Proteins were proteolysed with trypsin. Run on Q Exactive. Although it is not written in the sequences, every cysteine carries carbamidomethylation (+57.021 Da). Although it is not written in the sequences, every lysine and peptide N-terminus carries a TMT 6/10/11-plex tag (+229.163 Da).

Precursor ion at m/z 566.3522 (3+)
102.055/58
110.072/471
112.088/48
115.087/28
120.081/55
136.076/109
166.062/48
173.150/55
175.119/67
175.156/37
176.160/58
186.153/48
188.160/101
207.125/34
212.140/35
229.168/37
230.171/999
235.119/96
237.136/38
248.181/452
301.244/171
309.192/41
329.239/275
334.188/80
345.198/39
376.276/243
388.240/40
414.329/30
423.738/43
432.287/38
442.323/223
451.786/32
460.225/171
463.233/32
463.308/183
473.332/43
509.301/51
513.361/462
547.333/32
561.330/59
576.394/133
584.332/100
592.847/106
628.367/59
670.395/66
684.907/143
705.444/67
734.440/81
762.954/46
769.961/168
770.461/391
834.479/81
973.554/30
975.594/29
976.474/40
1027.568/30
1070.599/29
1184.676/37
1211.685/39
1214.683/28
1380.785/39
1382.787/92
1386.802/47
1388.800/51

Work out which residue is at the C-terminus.
Lysine, written K.

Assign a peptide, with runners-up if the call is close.
VLAPPREELSK
ID confidence: 99%

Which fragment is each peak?
376.28 = y1, 463.31 = y2, 576.39 = y3, 834.48 = y5, 1184.68 = y8, 592.85 = y8 2+, 628.37 = y9 2+, 684.91 = y10 2+, 329.24 = b1, 442.32 = b2, 513.36 = b3, 432.29 = b6 2+, 561.33 = b8 2+, 973.55 = y6-NH3, 1070.60 = y7-NH3, 584.33 = y8-NH3 2+, 975.59 = b7-NH3, 301.24 = a1, 414.33 = a2, 102.06 = immonium E, 112.09 = immonium R-NH3, 230.17 = intact tag

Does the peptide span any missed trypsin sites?
1, on the C-terminal side of R6.